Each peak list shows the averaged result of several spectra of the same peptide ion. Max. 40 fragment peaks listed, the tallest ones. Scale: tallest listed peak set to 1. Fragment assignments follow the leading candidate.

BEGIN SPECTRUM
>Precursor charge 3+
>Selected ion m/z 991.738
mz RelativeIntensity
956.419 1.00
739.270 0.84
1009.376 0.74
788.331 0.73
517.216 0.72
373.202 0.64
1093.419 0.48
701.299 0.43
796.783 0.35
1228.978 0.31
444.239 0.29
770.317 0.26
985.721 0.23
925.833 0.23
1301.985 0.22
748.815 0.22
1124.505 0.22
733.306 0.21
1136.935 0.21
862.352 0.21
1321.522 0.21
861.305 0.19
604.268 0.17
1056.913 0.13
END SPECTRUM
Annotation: y3 at 373.202, y4 at 444.239, b6 at 517.216, y5 at 604.268, b8 at 701.299, y6 at 733.306, y12(2+) at 739.270, b9-H2O at 770.317, b9 at 788.331, y13(2+) at 796.783, y14(2+) at 861.305, y7 at 862.352, b11 at 956.419, precursor-H2O(3+) at 985.721, y17(2+) at 1009.376, y19(2+) at 1093.419, b13 at 1124.505, y20(2+) at 1136.935, y22(2+) at 1228.978
Sequences that fit:
  ASSSPSPSSPAPAQEDPDC[Carbamidomethyl]NEEEC[Carbamidomethyl]APEK: 90%
PTMs: carbamidomethylation on C19 and carbamidomethylation on C24 | Calculated monoisotopic mass: 2972.1924 Da | Share of listed intensity explained: 89% | Backbone bonds with an ion: 13 of 27 | Order taken from the database: A1-S6, P7-S8, P10-A11, P12-A13, P17-E21, P26-K28

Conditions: The sample derives from Zea mays. The fragmentation method was CID.